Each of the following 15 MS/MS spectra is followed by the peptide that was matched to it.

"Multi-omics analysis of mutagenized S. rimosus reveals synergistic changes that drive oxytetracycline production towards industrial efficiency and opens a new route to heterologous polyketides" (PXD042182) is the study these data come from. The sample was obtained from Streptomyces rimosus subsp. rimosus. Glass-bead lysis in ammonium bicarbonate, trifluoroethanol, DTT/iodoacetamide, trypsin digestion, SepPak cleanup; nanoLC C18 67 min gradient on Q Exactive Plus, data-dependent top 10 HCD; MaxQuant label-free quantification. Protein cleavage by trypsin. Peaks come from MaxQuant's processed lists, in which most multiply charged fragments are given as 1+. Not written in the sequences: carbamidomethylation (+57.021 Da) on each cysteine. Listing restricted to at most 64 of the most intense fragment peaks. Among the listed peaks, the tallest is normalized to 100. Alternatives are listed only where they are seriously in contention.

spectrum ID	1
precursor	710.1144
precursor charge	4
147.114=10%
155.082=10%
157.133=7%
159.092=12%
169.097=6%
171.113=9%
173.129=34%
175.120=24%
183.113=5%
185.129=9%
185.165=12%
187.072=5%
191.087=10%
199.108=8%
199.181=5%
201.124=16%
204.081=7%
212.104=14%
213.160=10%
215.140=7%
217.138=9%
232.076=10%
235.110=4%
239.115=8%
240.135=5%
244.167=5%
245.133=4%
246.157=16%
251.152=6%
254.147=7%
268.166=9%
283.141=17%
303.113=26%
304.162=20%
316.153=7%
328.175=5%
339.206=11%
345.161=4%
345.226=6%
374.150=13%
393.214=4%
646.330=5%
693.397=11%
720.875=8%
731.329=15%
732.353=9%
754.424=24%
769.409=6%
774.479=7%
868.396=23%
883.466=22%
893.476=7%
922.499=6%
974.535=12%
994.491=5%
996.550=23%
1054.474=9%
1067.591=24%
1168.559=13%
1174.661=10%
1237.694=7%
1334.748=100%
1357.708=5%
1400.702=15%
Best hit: SLDIHRPDGPPTATVLLWHGTGPDER
Assignment confidence: fairly confident, 90%
Fragment assignments:
175.120 y1
304.162 y2
731.329 y7
868.396 y8
1054.474 y9
201.124 b2
316.153 b3
1357.708 b13
183.113 b2-H2O
720.875 b14-H2O++
173.129 a2
159.092 imm W

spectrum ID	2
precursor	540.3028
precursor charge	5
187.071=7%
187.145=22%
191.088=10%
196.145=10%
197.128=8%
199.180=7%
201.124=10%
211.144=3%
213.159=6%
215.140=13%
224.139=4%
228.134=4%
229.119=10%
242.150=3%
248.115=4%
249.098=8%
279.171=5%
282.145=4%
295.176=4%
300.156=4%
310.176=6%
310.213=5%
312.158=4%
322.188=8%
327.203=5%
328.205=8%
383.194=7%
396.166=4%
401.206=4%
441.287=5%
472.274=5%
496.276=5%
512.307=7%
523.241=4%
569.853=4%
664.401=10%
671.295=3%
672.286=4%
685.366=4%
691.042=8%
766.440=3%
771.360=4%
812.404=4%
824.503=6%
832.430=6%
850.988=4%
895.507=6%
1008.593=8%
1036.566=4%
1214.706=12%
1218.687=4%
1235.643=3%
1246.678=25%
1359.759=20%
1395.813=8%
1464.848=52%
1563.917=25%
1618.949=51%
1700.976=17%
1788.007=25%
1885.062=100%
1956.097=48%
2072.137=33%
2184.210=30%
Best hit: ADLTLLDAPSHVHLAYRPGVPLVSR
Assignment confidence: confident, 99%
Fragment assignments:
824.503 y8
1214.706 y11
664.401 y12++
1464.848 y13
1563.917 y14
1700.976 y15
850.988 y15++
1788.007 y16
1885.062 y17
1956.097 y18
691.042 y19+++
2184.210 y20
766.440 y21+++
187.071 b2
300.156 b3
401.206 b4
1218.687 b23++
327.203 y6-NH3++
282.145 b3-H2O
383.194 b4-H2O
496.276 b5-H2O
187.145 int LT-CO
197.128 int VP
201.124 int DL-CO
211.144 int PL
213.159 int LV
215.140 int LT
229.119 int DL
310.213 int VPL
322.188 int HLA

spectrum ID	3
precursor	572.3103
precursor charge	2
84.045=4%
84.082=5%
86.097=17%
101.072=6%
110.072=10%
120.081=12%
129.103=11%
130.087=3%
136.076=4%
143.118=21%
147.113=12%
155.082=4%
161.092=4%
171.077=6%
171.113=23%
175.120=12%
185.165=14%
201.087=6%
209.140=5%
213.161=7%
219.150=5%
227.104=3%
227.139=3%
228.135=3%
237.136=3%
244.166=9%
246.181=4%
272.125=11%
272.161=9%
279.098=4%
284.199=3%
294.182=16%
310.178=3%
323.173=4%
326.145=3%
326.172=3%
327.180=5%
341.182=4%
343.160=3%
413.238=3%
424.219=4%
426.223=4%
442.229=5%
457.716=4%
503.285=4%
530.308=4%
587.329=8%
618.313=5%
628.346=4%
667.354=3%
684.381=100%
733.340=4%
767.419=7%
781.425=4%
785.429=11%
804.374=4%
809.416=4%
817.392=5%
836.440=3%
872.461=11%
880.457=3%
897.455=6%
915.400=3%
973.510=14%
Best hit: AVTSTPGGGGAIR
Assignment confidence: confident, 99%
Fragment assignments:
175.120 y1
530.308 y6
587.329 y7
684.381 y8
785.429 y9
872.461 y10
973.510 y11
171.113 b2
272.161 b3
667.354 y8-NH3
767.419 y9-H2O
341.182 b4-H2O
442.229 b5-H2O
143.118 a2
244.166 a3
155.082 int PG
326.145 int PGGGG
343.160 int STPG
86.097 imm L/I

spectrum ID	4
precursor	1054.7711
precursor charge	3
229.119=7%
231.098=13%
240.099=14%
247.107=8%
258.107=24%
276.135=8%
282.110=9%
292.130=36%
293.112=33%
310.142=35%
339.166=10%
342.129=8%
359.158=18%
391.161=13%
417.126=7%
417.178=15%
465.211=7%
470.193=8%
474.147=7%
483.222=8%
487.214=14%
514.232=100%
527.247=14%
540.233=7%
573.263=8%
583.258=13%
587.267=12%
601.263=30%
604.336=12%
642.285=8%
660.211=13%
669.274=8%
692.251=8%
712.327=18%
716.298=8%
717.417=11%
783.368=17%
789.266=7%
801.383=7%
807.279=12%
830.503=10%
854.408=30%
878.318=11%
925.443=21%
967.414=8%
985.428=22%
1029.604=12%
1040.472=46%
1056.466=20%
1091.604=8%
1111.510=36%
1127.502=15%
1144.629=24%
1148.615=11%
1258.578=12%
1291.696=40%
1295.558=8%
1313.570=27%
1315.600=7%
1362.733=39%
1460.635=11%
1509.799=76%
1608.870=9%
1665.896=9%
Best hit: DSPPGFDPTAAADAFGADDDADAGFVETEQY
Assignment confidence: fairly confident, 90%
Fragment assignments:
310.142 y2
540.233 y4
669.274 y5
601.263 b6
985.428 b10
1056.466 b11
1127.502 b12
1313.570 b14
1460.635 b15
292.130 y2-H2O
293.112 y2-NH3
282.110 b3-H2O
583.258 b6-H2O
967.414 b10-H2O
1295.558 b14-H2O
258.107 int AAD
276.135 int AFG
339.166 int SPPG
359.158 int TEQ
391.161 int DAFG
417.126 int ADDD
417.178 int PGFD
514.232 int PPGFD
527.247 int PTAAAD

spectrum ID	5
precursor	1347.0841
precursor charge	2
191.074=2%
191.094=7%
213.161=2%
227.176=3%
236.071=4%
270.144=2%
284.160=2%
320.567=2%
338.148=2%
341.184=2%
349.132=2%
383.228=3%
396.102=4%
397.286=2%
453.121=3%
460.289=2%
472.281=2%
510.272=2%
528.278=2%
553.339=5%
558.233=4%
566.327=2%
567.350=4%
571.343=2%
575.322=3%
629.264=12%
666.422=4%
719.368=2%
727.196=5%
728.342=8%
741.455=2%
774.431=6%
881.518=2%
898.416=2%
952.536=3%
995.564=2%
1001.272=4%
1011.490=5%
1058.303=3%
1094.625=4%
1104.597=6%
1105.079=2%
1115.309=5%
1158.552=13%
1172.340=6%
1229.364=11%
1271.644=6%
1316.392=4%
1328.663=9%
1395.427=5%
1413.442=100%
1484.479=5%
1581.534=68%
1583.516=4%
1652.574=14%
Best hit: LLSTVAVGGTAAAPAPSGGGGGGCCGGGCCG
Assignment confidence: confident, 99%
Fragment assignments:
236.071 y2
396.102 y3
453.121 y4
727.196 y7
1001.272 y10
1058.303 y11
1115.309 y12
1172.340 y13
1229.364 y14
1316.392 y15
1413.442 y16
1484.479 y17
1581.534 y18
1652.574 y19
227.176 b2
741.455 b8
1395.427 y16-H2O
567.350 b6-H2O
666.422 b7-H2O
881.518 b10-H2O
1094.625 b13-H2O

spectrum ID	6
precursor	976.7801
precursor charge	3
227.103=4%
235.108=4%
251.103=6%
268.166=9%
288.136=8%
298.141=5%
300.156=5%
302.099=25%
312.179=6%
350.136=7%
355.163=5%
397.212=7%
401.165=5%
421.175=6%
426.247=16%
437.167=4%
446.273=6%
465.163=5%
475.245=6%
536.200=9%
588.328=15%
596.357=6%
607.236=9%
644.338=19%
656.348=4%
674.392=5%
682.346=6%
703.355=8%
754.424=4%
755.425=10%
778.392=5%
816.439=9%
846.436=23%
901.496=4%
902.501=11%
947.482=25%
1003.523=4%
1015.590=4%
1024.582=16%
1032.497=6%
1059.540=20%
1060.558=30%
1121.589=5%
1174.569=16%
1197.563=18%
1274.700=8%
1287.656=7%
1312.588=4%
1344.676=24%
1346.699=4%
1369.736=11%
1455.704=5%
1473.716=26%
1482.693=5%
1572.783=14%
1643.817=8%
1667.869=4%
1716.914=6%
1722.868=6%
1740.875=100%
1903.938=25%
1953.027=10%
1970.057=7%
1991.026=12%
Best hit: DADYAAMTWYPAVEGLDGWLDLYHR
Assignment confidence: confident, 99%
Fragment assignments:
312.179 y2
475.245 y3
588.328 y4
703.355 y5
816.439 y6
1059.540 y8
1174.569 y9
1287.656 y10
1344.676 y11
1473.716 y12
1572.783 y13
1643.817 y14
1740.875 y15
1903.938 y16
302.099 b3
465.163 b4
536.200 b5
607.236 b6
1455.704 y12-H2O
1722.868 y15-H2O
437.167 a4
235.108 int YA
268.166 int PAV
288.136 int TW
300.156 int AVE
350.136 int ADY
397.212 int PAVE
421.175 int ADYA

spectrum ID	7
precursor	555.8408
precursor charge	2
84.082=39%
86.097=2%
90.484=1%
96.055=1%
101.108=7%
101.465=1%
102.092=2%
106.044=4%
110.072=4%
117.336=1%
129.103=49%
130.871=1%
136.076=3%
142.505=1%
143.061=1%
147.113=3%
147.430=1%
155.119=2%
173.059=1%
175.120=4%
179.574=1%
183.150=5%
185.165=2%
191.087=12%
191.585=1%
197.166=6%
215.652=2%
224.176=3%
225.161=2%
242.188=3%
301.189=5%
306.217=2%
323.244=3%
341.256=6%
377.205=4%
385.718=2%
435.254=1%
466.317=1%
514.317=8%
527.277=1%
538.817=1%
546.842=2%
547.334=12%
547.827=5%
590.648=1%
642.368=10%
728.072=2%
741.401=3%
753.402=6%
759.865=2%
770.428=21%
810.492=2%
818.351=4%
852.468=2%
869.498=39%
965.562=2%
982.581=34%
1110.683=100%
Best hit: KLVQQGRPGK
Assignment confidence: confident, 99%
Fragment assignments:
147.113 y1
301.189 y3
514.317 y5
642.368 y6
770.428 y7
385.718 y7++
869.498 y8
435.254 y8++
982.581 y9
242.188 b2
341.256 b3
810.492 b7
129.103 y1-H2O
753.402 y7-NH3
377.205 y7-NH3++
852.468 y8-NH3
965.562 y9-NH3
224.176 b2-H2O
225.161 b2-NH3
323.244 b3-H2O
101.108 a1
546.842 parent-H2O++
547.334 parent-NH3++
1110.683 parent
84.082 imm K-NH3
86.097 imm L/I

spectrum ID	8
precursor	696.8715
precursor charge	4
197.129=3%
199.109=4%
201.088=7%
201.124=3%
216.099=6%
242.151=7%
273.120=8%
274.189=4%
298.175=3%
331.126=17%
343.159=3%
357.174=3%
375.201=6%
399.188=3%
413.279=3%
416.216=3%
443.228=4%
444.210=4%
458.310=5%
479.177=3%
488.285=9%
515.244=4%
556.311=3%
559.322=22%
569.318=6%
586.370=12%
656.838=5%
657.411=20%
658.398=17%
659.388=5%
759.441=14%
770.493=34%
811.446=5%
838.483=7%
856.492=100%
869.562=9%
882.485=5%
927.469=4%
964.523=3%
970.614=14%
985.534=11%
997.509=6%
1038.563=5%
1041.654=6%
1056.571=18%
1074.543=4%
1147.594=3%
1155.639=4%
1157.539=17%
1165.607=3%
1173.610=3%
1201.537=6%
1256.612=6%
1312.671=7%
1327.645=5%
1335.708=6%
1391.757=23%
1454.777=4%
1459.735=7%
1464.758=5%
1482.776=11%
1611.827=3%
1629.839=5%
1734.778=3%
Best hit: AVSGQIATLGHVSNFFVAEPTVALAER
Assignment confidence: confident, 99%
Fragment assignments:
375.201 y3
488.285 y4
559.322 y5
658.398 y6
759.441 y7
856.492 y8
985.534 y9
1056.571 y10
1155.639 y11
443.228 b5
556.311 b6
1335.708 b14
1482.776 b15
1629.839 b16
838.483 y8-H2O
1038.563 y10-H2O
569.318 y11-H2O++
1464.758 b15-H2O
1611.827 b16-H2O
1454.777 a15
199.109 int PT
201.088 int AE
201.124 int TV
242.151 int QI
273.120 int SGQ
298.175 int PTV
399.188 int AEPT

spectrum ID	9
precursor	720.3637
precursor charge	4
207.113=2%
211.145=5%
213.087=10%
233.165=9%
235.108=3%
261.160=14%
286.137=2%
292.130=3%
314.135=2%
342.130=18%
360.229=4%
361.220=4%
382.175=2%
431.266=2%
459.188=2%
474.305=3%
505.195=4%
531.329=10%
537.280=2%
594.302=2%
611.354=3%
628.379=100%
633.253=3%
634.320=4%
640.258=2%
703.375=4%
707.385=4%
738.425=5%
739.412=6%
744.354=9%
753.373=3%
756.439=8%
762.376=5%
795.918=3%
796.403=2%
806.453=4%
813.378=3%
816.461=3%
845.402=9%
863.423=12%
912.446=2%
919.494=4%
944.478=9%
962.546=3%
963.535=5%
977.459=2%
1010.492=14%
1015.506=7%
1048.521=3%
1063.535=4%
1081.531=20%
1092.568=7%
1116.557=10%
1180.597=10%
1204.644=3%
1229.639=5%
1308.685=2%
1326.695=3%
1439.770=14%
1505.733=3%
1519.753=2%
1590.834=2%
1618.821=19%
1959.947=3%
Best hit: VGEENQGVVGLHQTGIPDEYQPGLSVR
Assignment confidence: fairly confident, 90%
Fragment assignments:
361.220 y3
474.305 y4
531.329 y5
628.379 y6
756.439 y7
919.494 y8
286.137 b3
813.378 b8
912.446 b9
1505.733 b15
753.373 b15++
1618.821 b16
1959.947 b19
611.354 y6-NH3
738.425 y7-H2O
739.412 y7-NH3
640.258 b6-NH3
1590.834 a16
211.145 int IP
213.087 int PD
292.130 int YQ
342.130 int PDE
505.195 int PDEY
633.253 int PDEYQ

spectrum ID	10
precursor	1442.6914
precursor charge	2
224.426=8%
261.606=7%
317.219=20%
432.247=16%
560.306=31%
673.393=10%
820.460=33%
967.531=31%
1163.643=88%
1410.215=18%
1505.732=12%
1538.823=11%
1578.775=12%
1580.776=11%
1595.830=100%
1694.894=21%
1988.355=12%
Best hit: FYTSEGNYDLVGNNFPVFFIQDGIK
Assignment confidence: fairly confident, 90%
Fragment assignments:
317.219 y3
432.247 y4
560.306 y5
673.393 y6
820.460 y7
967.531 y8
1163.643 y10
1538.823 y13
1595.830 y14
1694.894 y15

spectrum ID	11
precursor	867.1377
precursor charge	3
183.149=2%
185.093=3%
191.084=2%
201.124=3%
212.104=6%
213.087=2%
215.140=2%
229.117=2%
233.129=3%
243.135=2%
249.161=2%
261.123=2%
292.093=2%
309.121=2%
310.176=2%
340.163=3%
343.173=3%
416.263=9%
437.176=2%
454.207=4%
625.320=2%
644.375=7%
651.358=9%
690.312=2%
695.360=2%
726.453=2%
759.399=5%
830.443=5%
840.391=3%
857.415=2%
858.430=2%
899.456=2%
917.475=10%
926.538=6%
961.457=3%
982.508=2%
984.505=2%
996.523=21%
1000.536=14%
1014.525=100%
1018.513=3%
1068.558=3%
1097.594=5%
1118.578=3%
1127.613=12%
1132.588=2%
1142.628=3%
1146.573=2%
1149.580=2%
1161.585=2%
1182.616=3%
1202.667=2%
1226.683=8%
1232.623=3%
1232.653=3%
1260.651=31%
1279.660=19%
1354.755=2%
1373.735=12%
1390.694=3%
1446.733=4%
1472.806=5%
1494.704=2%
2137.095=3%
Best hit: KTVLELGGSDPYIVLPSADLDAAVR
Assignment confidence: fairly confident, 90%
Fragment assignments:
416.263 y4
644.375 y6
759.399 y7
830.443 y8
917.475 y9
1014.525 y10
1127.613 y11
1226.683 y12
1000.536 b10
1097.594 b11
1260.651 b12
1373.735 b13
1472.806 b14
899.456 y9-H2O
996.523 y10-H2O
1232.653 a12
185.093 int PS
201.124 int TV
213.087 int DP
215.140 int LE-CO
229.117 int DL
233.129 int PY-CO
243.135 int LE
261.123 int PY

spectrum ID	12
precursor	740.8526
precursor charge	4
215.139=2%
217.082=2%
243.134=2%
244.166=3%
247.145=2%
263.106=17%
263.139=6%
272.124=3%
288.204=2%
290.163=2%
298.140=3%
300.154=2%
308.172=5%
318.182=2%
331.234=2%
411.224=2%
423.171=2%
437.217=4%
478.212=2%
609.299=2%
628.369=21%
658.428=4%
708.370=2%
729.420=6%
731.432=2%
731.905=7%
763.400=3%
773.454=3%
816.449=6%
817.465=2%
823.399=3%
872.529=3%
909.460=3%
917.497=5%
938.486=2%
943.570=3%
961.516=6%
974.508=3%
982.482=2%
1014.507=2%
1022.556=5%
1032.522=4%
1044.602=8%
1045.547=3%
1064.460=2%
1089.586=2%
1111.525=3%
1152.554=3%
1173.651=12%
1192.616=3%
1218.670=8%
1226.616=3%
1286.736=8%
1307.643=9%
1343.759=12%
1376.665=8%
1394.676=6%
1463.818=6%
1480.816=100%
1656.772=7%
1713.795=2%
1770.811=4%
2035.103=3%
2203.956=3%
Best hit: AAELHLTHTAFDSFDGGGTDTSTPAELAK
Assignment confidence: confident, 99%
Fragment assignments:
331.234 y3
628.369 y6
729.420 y7
816.449 y8
917.497 y9
1032.522 y10
272.124 b3
318.182 b6++
974.508 b9
1045.547 b10
1192.616 b11
1307.643 b12
1394.676 b13
1656.772 b15
1713.795 b16
1770.811 b17
1014.507 y10-H2O
1376.665 b13-H2O
298.140 int PAE
411.224 int PAEL

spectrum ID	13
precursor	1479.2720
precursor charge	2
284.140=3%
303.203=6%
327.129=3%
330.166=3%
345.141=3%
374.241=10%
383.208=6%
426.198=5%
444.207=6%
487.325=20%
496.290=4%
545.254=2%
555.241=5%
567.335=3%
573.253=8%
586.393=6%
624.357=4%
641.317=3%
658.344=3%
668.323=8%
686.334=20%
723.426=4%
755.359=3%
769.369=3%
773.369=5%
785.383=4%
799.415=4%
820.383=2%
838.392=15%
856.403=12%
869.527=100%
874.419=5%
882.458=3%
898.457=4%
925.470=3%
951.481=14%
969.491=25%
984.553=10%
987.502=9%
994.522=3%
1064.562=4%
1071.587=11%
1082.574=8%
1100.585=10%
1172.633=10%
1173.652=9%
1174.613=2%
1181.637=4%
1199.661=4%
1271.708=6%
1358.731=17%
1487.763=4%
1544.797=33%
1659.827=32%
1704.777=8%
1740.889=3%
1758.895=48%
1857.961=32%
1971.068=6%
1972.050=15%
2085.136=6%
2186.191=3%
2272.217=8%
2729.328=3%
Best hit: AGDTVELSTLLVVDGESVTSDPWVLAGVK
Assignment confidence: confident, 99%
Fragment assignments:
303.203 y3
374.241 y4
487.325 y5
586.393 y6
869.527 y8
984.553 y9
1071.587 y10
1172.633 y11
1271.708 y12
1358.731 y13
1544.797 y15
1659.827 y16
1758.895 y17
1857.961 y18
2272.217 y22
345.141 b4
444.207 b5
573.253 b6
686.334 b7
773.369 b8
874.419 b9
987.502 b10
1100.585 b11
1199.661 b12
1740.889 y17-H2O
327.129 b4-H2O
426.198 b5-H2O
555.241 b6-H2O
668.323 b7-H2O
755.359 b8-H2O
856.403 b9-H2O
969.491 b10-H2O
1082.574 b11-H2O
1181.637 b12-H2O
545.254 a6
658.344 a7
284.140 int PW
330.166 int TVE
383.208 int PWV
496.290 int PWVL

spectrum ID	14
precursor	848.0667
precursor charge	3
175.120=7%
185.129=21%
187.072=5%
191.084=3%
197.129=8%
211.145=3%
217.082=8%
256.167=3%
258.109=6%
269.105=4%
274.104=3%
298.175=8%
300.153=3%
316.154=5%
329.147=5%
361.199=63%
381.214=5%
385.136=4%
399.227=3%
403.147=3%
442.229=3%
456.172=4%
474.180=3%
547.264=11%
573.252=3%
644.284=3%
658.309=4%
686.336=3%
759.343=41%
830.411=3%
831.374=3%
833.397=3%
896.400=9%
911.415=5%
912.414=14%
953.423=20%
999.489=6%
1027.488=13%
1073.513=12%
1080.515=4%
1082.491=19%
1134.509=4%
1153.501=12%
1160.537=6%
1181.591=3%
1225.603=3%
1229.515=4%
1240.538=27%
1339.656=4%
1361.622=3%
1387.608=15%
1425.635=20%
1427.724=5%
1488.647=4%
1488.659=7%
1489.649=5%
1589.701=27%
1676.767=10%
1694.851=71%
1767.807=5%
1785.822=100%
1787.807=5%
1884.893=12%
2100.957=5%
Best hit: LAAGESEVPVTTFSAEGHPDADWR
Assignment confidence: confident, 99%
Fragment assignments:
175.120 y1
361.199 y2
547.264 y4
759.343 y6
896.400 y7
953.423 y8
1153.501 y10
1240.538 y11
1387.608 y12
1488.647 y13
1589.701 y14
1785.822 y16
1884.893 y17
2100.957 y19
185.129 b2
256.167 b3
442.229 b5
658.309 b7
644.284 y5-H2O
1767.807 y16-H2O
1082.491 b22-H2O++
187.072 int GE
197.129 int VP
217.082 int ES
258.109 int AGE
274.104 int GES
298.175 int PVT
329.147 int AAGE
399.227 int PVTT
403.147 int GESE
1489.649 y13 M+1

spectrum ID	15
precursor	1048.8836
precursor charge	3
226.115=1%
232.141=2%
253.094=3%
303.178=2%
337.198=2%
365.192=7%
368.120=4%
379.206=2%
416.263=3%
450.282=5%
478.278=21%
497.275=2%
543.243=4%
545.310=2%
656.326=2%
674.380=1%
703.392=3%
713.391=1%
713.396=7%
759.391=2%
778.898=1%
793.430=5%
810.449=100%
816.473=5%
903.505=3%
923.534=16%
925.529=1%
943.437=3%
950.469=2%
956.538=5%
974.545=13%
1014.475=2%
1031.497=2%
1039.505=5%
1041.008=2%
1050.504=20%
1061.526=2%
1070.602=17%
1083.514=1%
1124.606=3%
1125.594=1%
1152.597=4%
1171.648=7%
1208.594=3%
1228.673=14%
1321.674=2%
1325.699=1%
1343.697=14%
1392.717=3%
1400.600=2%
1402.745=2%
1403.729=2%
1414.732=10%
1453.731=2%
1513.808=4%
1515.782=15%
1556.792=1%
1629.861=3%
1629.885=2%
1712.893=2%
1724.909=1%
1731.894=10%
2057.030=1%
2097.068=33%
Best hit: VAGHIPGALSAPTTENLTADGTFLPPAELAGR
Assignment confidence: confident, 99%
Fragment assignments:
232.141 y2
303.178 y3
416.263 y4
545.310 y5
713.396 y7
810.449 y8
923.534 y9
1070.602 y10
1171.648 y11
1228.673 y12
1343.697 y13
1414.732 y14
1515.782 y15
365.192 b4
478.278 b5
703.392 b8
816.473 b9
903.505 b10
974.545 b11
1402.745 b15
1629.861 b17
793.430 y8-NH3
1325.699 y13-H2O
1724.909 y17-H2O
956.538 b11-H2O
1712.893 b18-H2O
2057.030 b22-H2O
337.198 a4
450.282 a5
497.275 int PGALSA
543.243 int PTTEN
656.326 int PTTENL